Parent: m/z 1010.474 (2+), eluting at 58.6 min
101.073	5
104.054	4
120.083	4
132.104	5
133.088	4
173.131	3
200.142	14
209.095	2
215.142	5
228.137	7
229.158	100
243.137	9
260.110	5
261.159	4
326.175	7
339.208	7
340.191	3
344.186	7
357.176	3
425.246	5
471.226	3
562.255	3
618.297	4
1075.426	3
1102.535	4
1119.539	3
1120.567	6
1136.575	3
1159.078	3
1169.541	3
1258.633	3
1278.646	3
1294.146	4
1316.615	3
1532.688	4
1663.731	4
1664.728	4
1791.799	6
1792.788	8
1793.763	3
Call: NIENFVADHEFSEMQPL (99%)
Modified residues: none
Calculated monoisotopic mass: 2018.9044 Da
Share of listed intensity explained: 74%
Residues the ladder does not order: N1-I2, E3-N4, V6-E10, S12-E13
Marked peaks:
y1 132.104
y2 229.158
b2 228.137
b4 471.226
b5 618.297
b10 1169.541
b11 1316.615
b13 1532.688
b14 1663.731
b15 1791.799
y3-H2O 339.208
y3-NH3 340.191
a2 200.142
internal IE-CO 215.142
internal IE 243.137
internal MQ 260.110
imm Q 101.073
imm M 104.054
imm F 120.083
b14 isotope 1664.728
b15 isotope 1792.788

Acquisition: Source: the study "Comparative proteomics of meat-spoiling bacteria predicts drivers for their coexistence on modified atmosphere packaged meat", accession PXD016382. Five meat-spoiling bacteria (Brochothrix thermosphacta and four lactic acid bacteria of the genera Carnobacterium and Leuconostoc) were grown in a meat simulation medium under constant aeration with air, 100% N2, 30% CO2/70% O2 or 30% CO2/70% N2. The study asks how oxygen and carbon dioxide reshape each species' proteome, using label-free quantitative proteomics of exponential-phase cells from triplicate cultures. The sample: material: bacterial cells; medium: meat simulation medium; time: exponential growth phase. The digest was prepared with trypsin. Acquisition: HCD on Q Exactive HF-X.